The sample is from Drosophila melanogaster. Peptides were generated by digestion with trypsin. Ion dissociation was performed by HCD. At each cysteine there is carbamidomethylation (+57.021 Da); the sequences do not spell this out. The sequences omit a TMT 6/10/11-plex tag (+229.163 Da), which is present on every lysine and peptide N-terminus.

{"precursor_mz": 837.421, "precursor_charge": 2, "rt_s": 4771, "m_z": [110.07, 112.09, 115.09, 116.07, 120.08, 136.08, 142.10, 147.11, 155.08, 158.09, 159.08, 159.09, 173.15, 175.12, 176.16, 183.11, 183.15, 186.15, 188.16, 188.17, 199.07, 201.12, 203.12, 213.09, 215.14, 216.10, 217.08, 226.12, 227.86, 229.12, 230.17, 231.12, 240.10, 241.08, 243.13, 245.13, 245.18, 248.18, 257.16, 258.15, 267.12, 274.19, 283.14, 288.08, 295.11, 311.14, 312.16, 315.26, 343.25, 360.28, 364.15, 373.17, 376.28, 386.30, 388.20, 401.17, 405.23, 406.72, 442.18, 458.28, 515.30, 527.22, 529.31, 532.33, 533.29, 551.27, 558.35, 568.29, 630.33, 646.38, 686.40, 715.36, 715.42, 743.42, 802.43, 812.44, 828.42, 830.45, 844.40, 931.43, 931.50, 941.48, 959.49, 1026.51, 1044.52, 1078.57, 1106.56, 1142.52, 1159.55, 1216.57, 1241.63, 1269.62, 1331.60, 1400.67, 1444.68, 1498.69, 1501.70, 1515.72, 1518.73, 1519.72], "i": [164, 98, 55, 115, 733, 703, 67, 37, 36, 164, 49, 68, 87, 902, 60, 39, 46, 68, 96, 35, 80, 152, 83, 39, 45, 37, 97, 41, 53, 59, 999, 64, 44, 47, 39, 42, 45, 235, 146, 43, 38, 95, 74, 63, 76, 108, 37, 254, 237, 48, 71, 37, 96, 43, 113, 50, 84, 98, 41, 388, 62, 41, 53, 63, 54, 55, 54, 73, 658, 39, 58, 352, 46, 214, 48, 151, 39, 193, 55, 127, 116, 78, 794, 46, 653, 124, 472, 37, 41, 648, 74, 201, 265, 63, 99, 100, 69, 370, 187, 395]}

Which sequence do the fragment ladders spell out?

The uncharged mass of the precursor at m/z 837.421 (2+) is 1672.827 Da.

y-ion series, C-terminus onward, starting at 19.018 (water plus a proton):
y1 175.12: +156.10 = R
y2 274.19: +99.07 = V
y3 405.23: +131.04 = M
y4 568.29: +163.06 = Y
y5 715.36: +147.07 = F
y6 844.40: +129.04 = E
y7 931.43: +87.03 = S
y8 1044.52: +113.09 = L/I
y9 1159.55: +115.03 = D
y10 1216.57: +57.02 = G
y11 1331.60: +115.03 = D
Remaining mass between the last y ion and MH+: 342.23 = L/I with the terminal +229.16

From a start of one proton (1.007), the b ions read from the N-terminal end:
b1 343.25: +342.24 = L/I with the terminal +229.16
b2 458.28: +115.03 = D
b3 515.30: +57.02 = G
b4 630.33: +115.03 = D
b5 743.42: +113.09 = L/I
b6 830.45: +87.03 = S
b7 959.49: +129.04 = E
b8 1106.56: +147.07 = F
b9 1269.62: +163.06 = Y
b10 1400.67: +131.05 = M
The last b ion falls 255.15 short of MH+ minus water, which corresponds to a gap that may be R + V (this step gives no order)

The peptide assignment is LDGDISEFYMVR, for which the calculated mass is 1672.833 Da. The mass differences alone cannot distinguish L from I.

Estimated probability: 0.99
Annotation:
- y1, 175.12
- y2, 274.19
- y3, 405.23
- y4, 568.29
- y5, 715.36
- y6, 844.40
- y7, 931.43
- y8, 1044.52
- y9, 1159.55
- y10, 1216.57
- y11, 1331.60
- b1, 343.25
- b2, 458.28
- b3, 515.30
- b4, 630.33
- b5, 743.42
- b6, 830.45
- b7, 959.49
- b8, 1106.56
- b9, 1269.62
- b10, 1400.67
- y1-NH3, 158.09
- y2-NH3, 257.16
- y3-NH3, 388.20
- y4-NH3, 551.27
- y8-H2O, 1026.51
- y9-NH3, 1142.52
- b6-H2O, 812.44
- b7-H2O, 941.48
- a1, 315.26
- a5, 715.42
- a7, 931.50
- a8, 1078.57
- a9, 1241.63
- parent-H2O^2, 828.42
- int IS-H2O, 183.11
- int SE-H2O, 199.07
- int IS, 201.12
- int MV-CO, 203.12
- int SE, 217.08
- int DI, 229.12
- int MV, 231.12
- int YM-CO, 267.12
- int FY-CO, 283.14
- int DGD, 288.08
- int YM, 295.11
- int FY, 311.14
- int SEF, 364.15
- int GDIS, 373.17
- int DGDI, 401.17
- int FYM, 442.18
- int SEFY, 527.22
- Imm-R-NH3, 112.09
- Imm-F, 120.08
- Imm-Y, 136.08
- tag ion, 230.17